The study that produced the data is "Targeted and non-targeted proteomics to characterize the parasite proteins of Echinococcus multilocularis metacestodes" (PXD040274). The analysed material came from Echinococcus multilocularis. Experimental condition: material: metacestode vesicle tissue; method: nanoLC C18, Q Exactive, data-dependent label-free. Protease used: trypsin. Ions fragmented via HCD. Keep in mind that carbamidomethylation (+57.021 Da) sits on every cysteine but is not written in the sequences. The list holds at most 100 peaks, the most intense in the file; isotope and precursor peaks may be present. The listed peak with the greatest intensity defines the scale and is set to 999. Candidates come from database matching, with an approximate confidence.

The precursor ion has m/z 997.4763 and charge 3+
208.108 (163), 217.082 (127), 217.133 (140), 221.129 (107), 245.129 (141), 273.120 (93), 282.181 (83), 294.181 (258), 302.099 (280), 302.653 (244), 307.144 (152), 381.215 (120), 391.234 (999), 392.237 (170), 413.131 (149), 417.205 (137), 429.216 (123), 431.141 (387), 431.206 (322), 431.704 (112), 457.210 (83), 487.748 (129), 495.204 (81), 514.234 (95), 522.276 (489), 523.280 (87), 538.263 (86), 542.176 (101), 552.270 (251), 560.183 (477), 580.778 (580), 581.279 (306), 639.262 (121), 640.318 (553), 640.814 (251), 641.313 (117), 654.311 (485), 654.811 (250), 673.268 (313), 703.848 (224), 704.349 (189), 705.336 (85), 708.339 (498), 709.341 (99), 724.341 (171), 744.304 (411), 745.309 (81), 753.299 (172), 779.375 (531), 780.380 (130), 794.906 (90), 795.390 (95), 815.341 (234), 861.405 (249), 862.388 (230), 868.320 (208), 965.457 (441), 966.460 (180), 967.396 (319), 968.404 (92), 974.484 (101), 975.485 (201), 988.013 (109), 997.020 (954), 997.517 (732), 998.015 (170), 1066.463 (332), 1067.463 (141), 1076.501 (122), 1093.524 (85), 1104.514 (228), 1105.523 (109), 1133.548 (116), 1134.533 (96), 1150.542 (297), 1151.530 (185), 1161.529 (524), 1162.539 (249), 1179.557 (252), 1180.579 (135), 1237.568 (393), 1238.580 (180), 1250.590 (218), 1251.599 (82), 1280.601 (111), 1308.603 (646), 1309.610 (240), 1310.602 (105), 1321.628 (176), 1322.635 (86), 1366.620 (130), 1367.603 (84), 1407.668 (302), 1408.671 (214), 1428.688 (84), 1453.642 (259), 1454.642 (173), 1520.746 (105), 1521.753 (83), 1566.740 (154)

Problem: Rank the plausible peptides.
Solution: QPTFGPNHIEGFVLSESGQWAGEMPFK
P(correct): 99%

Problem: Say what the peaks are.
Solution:
208.108 → b2-18
217.082 → internal SE
217.133 → internal PF-28
245.129 → internal PF
273.120 → internal SGQ
294.181 → y2
391.234 → y3
392.237 → y3 M+1
431.206 → b8-18^2
431.704 → b8-18^2 M+1
457.210 → b4-17
487.748 → b9-18^2
514.234 → b5-17
522.276 → y4
523.280 → y4 M+1
538.263 → y9-18^2
552.270 → b10-18^2
580.778 → b11-18^2
581.279 → b11-18^2 M+1
654.311 → b12-18^2
654.811 → b12-18^2 M+1
703.848 → b13-18^2
704.349 → b13-18^2 M+1
708.339 → y6
709.341 → y6 M+1
724.341 → b7-18
779.375 → y7
780.380 → y7 M+1
861.405 → b8-18
862.388 → b8-17
965.457 → y8
966.460 → y8 M+1
974.484 → b9-18
1076.501 → y9-17
1093.524 → y9
1104.514 → b10-17
1105.523 → b10-17 M+1
1133.548 → b21-17^2
1150.542 → y10
1161.529 → b11-17
1162.539 → b11-17 M+1
1237.568 → y11
1238.580 → y11 M+1
1250.590 → y23-17^2
1308.603 → b12-17
1309.610 → b12-17 M+1
1310.602 → b12-17 M+2
1366.620 → y12
1407.668 → b13-17
1408.671 → b13-17 M+1
1453.642 → y13
1454.642 → y13 M+1
1520.746 → b14-17
1521.753 → b14-17 M+1
1566.740 → y14

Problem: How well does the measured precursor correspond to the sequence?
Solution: The expected m/z is 997.4762, making the error +0.1 ppm.

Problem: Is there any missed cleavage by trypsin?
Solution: None.

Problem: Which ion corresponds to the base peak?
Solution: That's y3 at m/z 391.234, in other words the last 3 residues (PFK), charge 1+.

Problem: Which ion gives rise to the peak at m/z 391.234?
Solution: m/z 391.234 is labelled y3, which refers to the last 3 residues (PFK), charge 1+.